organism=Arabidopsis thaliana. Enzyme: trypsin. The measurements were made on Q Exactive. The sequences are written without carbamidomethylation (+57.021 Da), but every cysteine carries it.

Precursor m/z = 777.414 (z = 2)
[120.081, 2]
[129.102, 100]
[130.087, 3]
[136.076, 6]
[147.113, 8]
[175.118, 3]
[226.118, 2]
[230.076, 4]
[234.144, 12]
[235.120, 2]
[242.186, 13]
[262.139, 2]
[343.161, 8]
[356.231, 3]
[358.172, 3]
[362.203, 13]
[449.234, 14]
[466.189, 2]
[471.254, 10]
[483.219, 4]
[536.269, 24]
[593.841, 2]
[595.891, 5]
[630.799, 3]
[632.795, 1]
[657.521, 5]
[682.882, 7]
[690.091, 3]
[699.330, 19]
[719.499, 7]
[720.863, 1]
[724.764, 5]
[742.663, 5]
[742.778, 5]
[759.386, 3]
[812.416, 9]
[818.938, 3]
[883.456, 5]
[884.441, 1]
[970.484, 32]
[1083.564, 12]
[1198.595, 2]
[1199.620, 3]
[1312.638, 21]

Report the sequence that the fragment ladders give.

At charge 2+, a precursor m/z of 777.414 gives a neutral mass of 1552.813 Da.

The y ions, taken from the C-terminus, build up from water plus a proton (19.018):
y1 147.113: +128.095 = K
y2 234.144: +87.031 = S
y(n) 362.203: +128.059 = a gap that may be Q, or A + G (this step gives no order)
y(n) 449.234: +87.031 = S
y(n) 536.269: +87.035 = S
y(n) 699.330: +163.061 = Y
y(n) 812.416: +113.086 = L/I
y(n) 883.456: +71.040 = A
y(n) 970.484: +87.028 = S
y(n) 1083.564: +113.080 = L/I
y(n) 1198.595: +115.031 = D
y(n) 1312.638: +114.043 = N
Subtract the last y ion from the whole peptide (MH+): 241.18 = a gap that may be K + L/I (this step gives no order)

Series: b; read from: N-terminus; start: a proton (1.007):
b2 242.186: +241.179 = a gap that may be K + L/I (this step gives no order)
b3 356.231: +114.045 = N
b4 471.254: +115.023 = D

These steps get as far as (241.179 Da)NDLSALYSS(128.059 Da)SK, leaving the gaps open. Any L could be I.

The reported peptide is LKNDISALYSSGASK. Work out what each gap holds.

LK accounts for the 241.179 gap (calc. 241.179).
GA accounts for the 128.059 gap (calc. 128.059).
Total: 1552.810 Da calculated, 1552.813 Da from the precursor.

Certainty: 99%
Explained peaks:
- y1, 147.113
- y2, 234.144
- y4, 362.203
- y5, 449.234
- y6, 536.269
- y7, 699.330
- y8, 812.416
- y9, 883.456
- y10, 970.484
- y11, 1083.564
- y12, 1198.595
- y13, 1312.638
- y14 2+, 720.863
- b2, 242.186
- b3, 356.231
- b4, 471.254
- y1-H2O, 129.102
- y1-NH3, 130.087
- int(ND), 230.076
- int(NDI), 343.161
- int(KND), 358.172
- Y immonium, 136.076